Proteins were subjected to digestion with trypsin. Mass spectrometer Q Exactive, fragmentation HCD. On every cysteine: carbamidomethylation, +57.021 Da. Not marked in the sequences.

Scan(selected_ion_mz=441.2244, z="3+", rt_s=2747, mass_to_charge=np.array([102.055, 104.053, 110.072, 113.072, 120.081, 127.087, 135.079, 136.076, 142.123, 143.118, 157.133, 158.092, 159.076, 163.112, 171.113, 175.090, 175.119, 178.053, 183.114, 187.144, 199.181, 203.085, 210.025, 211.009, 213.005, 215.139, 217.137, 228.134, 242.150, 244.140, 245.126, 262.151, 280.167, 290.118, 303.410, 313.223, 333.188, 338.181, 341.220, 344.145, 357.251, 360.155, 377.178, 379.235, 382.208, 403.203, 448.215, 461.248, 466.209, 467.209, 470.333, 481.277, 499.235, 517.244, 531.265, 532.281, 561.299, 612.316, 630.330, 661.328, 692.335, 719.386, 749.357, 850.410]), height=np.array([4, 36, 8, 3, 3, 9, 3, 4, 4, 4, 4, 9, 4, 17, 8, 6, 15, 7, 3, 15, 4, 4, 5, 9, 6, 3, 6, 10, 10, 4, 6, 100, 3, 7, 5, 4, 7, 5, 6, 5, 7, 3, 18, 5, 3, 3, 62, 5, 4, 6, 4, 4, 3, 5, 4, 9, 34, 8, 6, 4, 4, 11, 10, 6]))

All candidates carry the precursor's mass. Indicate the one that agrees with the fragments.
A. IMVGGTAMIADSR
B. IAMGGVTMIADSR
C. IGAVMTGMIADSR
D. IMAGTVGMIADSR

Choose C, IGAVMTGMIADSR. A count of matched b and y ions gives 7 for A, 7 for B, 12 for C and 8 for D.

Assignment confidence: very strong, 99%
Fragment assignments: M immonium 104.053; a2 143.118; y1-NH3 158.092; internal TG 159.076; b2 171.113; y1 175.119; internal GAV 228.134; b3 242.150; y2-H2O 244.140; y2-NH3 245.126; y2 262.151; internal MTG 290.118; a4 313.223; b4 341.220; y3-NH3 360.155; y3 377.178; internal AVMT 403.203; y4 448.215; y5 561.299; b7-H2O 612.316; b7 630.330; y6 692.335; y7 749.357; y8 850.410
Apparently also in the isolation window: AMLDDLEAQTGR (3+, m/z 440.55): b2 203.085; y3 333.188; y4 461.248; y5 532.281; y6 661.328